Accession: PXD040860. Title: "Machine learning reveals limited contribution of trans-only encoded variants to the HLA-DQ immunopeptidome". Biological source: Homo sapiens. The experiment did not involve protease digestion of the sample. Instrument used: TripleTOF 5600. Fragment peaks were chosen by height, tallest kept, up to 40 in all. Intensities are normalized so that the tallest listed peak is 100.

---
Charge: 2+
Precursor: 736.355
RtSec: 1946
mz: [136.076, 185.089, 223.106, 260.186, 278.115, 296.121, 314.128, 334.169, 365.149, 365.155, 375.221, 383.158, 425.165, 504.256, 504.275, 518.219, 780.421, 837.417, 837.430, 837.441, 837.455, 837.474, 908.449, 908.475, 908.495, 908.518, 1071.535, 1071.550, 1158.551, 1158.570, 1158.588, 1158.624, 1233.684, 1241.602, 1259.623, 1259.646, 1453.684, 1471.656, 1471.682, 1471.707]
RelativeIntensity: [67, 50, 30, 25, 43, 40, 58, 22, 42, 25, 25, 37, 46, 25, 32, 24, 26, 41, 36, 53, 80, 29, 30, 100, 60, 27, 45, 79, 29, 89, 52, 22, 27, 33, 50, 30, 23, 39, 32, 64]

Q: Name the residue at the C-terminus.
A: It is lysine (K).

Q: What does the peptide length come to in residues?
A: 13 residues long.

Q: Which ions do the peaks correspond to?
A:
m/z 375.22: y3
m/z 504.28: y4
m/z 780.42: y6
m/z 837.43: y7
m/z 908.48: y8
m/z 1071.54: y9
m/z 1158.57: y10
m/z 1259.62: y11
m/z 314.13: b3
m/z 1241.60: y11-H2O
m/z 296.12: b3-H2O
m/z 383.16: b4-H2O
m/z 185.09: a2
m/z 1471.71: parent
m/z 136.08: imm(Y)

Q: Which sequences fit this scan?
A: DPTSYAGYIEDLK
Reliability: confident
Could also be: none in contention

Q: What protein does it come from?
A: Sodium/potassium-transporting ATPase subunit beta-3 (ATP1B3, P54709), residues 99 to 111.

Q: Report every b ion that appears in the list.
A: b3.